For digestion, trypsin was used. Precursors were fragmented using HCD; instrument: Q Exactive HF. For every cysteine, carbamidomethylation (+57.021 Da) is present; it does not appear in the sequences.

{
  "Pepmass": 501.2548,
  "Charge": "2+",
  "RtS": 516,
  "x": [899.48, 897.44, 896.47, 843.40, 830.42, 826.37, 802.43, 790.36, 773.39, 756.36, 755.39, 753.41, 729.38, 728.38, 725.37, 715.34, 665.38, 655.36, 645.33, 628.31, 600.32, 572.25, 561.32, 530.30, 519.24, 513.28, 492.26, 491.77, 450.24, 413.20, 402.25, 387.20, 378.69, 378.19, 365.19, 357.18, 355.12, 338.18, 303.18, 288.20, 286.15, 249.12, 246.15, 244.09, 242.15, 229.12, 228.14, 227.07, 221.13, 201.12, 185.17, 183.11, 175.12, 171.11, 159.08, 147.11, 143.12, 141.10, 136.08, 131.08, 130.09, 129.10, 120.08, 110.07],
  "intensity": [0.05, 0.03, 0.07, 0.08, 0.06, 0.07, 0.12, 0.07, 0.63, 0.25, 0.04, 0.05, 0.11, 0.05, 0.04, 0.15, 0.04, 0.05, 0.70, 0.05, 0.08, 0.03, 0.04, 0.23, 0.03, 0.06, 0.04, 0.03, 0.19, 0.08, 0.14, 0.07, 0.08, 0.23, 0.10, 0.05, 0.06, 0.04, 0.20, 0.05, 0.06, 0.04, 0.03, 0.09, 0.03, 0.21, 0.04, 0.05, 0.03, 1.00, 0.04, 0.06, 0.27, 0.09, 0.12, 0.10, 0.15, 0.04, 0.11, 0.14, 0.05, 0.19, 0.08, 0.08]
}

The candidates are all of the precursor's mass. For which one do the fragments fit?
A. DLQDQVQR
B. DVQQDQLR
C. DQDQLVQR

A; DLQDQVQR. Tally of matched b and y ions: 9 for A, 2 for B and 4 for C.

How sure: confident
Marked peaks:
mz,ion
175.12,y1
201.12,a2
228.14,int(QV)
229.12,b2
242.15,int(LQ)
244.09,int(QD)
286.15,y2-17
303.18,y2
357.18,b3
378.19,y6-18^2+
378.69,y6-17^2+
387.20,y6^2+
402.25,y3
513.28,y4-17
530.30,y4
628.31,y5-17
645.33,y5
755.39,y6-18
756.36,y6-17
773.39,y6